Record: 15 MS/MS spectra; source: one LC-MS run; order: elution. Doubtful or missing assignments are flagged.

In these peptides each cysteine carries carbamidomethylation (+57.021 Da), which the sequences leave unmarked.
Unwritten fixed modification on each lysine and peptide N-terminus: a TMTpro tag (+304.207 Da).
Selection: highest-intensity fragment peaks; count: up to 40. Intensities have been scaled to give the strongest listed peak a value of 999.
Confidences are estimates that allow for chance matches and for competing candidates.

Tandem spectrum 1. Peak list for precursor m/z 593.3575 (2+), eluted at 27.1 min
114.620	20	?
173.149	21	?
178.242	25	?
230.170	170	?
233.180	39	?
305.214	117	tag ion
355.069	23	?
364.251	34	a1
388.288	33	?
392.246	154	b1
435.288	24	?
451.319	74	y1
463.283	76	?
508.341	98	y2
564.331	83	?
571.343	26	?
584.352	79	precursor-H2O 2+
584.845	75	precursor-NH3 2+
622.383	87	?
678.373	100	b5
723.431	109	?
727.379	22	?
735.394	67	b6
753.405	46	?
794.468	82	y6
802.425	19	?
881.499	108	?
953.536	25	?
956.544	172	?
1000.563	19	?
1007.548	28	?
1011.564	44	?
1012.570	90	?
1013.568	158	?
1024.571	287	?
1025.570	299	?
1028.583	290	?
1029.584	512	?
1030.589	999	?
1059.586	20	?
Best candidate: SGAGTGK, probability 0.30 or ASGSAGK, probability 0.25 or SAGGTGK, probability 0.15

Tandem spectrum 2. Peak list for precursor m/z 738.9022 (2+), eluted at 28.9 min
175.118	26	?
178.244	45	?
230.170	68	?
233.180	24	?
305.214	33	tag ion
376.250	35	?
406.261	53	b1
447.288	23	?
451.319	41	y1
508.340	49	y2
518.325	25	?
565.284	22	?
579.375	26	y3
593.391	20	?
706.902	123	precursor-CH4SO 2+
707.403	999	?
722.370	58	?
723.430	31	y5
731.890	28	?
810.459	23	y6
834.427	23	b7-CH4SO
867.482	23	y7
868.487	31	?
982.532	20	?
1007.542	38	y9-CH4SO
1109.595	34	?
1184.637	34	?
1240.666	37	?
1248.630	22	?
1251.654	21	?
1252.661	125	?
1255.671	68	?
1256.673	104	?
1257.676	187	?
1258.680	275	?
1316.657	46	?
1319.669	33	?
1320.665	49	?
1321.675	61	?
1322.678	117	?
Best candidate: TGM(+15.99)GSGSAGK, probability 0.90

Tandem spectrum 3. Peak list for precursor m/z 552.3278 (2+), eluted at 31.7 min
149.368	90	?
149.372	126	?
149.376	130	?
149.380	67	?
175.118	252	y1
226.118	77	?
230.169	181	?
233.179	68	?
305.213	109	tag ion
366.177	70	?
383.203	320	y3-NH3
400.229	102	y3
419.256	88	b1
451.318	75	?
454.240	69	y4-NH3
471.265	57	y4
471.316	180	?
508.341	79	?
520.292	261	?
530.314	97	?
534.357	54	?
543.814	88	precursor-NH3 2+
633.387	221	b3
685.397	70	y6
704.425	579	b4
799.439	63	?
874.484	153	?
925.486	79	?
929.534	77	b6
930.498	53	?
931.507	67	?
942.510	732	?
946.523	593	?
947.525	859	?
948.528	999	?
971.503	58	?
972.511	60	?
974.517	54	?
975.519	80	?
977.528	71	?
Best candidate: NTLAPQR, probability 0.90

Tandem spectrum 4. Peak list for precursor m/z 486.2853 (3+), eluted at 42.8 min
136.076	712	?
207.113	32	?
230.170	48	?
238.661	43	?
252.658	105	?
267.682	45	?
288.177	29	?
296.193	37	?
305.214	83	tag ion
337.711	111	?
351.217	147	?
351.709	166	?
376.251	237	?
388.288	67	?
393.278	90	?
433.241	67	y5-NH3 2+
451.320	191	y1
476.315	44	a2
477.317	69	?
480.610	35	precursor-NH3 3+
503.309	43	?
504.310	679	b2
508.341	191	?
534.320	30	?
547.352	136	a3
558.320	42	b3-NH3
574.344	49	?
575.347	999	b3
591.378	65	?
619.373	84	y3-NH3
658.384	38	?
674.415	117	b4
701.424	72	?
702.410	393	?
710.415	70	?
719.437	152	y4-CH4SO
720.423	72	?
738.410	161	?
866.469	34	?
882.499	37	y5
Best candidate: QAAVM(+15.99)GQK, probability 0.95

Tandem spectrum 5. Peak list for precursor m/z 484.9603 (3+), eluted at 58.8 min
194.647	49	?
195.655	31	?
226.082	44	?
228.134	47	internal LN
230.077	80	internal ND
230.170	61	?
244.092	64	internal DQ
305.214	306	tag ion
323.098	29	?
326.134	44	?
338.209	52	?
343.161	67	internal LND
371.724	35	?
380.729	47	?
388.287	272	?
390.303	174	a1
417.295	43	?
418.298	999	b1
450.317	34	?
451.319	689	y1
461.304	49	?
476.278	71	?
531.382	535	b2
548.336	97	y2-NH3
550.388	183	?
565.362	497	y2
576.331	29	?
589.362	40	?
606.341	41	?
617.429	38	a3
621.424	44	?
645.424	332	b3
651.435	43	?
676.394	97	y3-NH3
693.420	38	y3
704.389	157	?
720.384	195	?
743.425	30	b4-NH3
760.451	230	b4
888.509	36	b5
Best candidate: ILNDQNK, probability 0.99

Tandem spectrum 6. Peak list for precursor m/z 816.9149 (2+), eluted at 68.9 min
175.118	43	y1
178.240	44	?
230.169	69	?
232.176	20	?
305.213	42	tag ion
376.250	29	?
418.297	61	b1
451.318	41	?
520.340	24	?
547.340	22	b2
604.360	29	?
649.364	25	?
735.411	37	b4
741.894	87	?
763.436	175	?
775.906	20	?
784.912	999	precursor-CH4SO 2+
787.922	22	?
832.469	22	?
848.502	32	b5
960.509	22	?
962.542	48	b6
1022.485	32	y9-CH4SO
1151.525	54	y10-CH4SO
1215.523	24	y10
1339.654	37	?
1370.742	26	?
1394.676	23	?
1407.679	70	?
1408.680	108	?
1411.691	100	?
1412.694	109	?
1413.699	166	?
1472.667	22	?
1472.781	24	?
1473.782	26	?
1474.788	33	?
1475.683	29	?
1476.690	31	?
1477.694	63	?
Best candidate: LESTLNYGM(+15.99)ER, probability 0.90

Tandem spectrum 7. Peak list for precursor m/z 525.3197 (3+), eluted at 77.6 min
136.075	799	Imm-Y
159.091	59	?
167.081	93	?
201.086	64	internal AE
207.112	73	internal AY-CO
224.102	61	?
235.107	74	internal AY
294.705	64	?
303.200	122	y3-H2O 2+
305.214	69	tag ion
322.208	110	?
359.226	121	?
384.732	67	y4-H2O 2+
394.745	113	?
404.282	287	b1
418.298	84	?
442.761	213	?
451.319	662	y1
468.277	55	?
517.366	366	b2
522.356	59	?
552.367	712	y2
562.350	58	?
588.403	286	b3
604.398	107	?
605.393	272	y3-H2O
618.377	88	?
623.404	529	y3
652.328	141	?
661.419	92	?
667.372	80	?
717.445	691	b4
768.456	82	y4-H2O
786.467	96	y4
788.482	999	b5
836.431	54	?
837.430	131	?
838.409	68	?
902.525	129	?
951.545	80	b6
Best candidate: VIAEAYATK, probability 0.99

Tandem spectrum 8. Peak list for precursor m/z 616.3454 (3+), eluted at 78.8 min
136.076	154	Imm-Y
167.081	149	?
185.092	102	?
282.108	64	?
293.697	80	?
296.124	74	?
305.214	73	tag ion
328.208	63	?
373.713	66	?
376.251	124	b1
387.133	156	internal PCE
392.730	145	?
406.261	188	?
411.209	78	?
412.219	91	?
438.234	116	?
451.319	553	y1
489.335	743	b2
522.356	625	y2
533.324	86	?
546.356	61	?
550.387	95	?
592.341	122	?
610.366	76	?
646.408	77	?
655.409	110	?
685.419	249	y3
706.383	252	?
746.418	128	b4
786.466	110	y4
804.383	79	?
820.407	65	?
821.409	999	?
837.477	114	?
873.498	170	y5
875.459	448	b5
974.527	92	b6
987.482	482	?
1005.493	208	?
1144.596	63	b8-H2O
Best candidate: ALPCEVSTYAK, probability 0.99

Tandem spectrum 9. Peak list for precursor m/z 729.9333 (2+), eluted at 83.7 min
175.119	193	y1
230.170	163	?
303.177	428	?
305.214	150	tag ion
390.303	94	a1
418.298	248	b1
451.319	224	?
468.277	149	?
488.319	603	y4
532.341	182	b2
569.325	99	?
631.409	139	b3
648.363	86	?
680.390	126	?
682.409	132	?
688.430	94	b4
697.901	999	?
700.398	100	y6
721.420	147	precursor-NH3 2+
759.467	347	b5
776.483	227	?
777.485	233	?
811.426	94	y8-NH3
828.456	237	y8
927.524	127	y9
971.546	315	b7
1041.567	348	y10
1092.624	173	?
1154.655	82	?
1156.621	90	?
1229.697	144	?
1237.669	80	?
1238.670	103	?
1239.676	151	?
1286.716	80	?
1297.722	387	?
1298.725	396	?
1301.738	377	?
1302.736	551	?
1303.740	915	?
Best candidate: LNVGAPDVTLR, probability 0.99

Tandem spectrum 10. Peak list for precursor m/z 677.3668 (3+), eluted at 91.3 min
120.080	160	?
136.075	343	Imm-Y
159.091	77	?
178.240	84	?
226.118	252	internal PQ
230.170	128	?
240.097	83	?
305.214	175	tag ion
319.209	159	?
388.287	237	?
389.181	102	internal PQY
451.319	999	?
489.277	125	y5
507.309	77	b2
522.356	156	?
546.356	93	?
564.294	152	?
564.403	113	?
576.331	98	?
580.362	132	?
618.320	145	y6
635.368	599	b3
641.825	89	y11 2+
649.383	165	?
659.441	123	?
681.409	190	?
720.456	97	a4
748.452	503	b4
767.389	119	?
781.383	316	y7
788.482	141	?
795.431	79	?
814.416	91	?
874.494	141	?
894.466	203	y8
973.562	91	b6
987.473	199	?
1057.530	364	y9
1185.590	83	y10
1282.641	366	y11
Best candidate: TTQIPQYLYEGGISR, probability 0.99

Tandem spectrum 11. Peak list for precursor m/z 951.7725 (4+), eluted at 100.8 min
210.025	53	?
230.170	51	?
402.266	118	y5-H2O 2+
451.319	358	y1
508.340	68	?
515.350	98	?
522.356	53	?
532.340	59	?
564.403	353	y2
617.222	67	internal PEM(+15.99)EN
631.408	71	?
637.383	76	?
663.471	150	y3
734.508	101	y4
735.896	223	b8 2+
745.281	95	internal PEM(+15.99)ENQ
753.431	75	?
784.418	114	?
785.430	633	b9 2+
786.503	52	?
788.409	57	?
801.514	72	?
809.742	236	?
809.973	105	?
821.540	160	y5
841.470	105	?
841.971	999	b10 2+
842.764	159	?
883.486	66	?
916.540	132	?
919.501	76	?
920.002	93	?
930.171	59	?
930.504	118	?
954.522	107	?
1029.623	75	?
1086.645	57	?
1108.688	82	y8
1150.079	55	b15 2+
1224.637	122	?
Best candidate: KGEQM(+15.99)NSAVLPEM(+15.99)ENQVAVSSLSAVIK, probability 0.90

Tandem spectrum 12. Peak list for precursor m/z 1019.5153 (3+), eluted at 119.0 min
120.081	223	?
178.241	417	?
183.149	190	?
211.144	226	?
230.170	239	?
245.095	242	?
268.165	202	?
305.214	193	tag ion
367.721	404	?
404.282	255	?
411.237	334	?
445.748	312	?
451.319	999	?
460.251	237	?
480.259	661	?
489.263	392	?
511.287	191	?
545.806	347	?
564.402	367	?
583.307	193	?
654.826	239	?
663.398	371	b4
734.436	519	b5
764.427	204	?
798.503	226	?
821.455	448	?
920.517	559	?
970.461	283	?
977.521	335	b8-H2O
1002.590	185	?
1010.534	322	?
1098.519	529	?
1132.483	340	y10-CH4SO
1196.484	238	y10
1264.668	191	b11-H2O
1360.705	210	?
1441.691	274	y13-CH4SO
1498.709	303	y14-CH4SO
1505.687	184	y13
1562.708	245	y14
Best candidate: SSLAASSSLSSIVGPLVEM(+15.99)NTNEAESR, probability 0.60

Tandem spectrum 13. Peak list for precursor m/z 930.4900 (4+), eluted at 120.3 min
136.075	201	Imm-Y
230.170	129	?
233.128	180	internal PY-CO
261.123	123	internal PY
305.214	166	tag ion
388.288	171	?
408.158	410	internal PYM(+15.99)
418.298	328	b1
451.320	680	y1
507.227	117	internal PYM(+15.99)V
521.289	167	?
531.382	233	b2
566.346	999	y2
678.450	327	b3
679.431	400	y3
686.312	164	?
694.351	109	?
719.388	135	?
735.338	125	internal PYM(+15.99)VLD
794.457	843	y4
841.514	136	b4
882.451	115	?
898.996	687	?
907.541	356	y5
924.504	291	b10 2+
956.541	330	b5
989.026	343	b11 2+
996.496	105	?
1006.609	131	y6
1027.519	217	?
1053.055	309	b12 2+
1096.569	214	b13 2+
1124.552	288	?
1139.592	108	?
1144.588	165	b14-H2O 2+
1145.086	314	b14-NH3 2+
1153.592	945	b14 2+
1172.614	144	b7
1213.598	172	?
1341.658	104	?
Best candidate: ILFYDSEQDKEQSNPYM(+15.99)VLDIDK, probability 0.99

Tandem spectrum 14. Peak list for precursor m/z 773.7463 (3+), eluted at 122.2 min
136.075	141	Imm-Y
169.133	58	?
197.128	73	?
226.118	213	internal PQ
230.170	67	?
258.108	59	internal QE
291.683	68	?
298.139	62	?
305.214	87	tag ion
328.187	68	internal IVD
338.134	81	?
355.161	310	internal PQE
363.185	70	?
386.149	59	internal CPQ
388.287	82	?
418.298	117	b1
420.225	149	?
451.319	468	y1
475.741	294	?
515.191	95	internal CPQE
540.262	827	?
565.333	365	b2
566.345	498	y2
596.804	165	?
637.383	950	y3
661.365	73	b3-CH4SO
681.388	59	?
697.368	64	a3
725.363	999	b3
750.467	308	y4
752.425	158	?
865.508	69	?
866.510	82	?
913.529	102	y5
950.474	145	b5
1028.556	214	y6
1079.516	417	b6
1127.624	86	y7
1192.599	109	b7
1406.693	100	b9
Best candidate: LM(+15.99)CPQEIVDYIADK, probability 0.99

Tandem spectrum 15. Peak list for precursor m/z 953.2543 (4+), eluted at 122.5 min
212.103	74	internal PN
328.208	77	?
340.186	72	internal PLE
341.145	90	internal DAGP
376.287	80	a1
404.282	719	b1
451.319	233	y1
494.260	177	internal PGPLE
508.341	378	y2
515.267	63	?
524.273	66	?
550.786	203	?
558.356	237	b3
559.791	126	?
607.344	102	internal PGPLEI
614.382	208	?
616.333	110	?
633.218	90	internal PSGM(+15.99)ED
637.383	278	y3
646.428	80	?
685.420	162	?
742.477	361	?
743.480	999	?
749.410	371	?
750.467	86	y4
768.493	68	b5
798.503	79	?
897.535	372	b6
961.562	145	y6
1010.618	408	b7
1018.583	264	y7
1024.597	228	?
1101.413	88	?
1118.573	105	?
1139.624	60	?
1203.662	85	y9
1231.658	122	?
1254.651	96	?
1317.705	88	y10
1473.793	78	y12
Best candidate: VPGPLEIPSGM(+15.99)EDAGPGADIIGVNGQGPNLEGK, probability 0.90

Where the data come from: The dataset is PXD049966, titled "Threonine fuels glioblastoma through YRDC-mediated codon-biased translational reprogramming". The sample comes from Homo sapiens. Recorded for this sample: strain: GSC456; material: glioblastoma stem cells; health: glioblastoma; fraction: 04. Digestion: trypsin. Note that the data were acquired on Orbitrap Fusion Lumos with HCD fragmentation.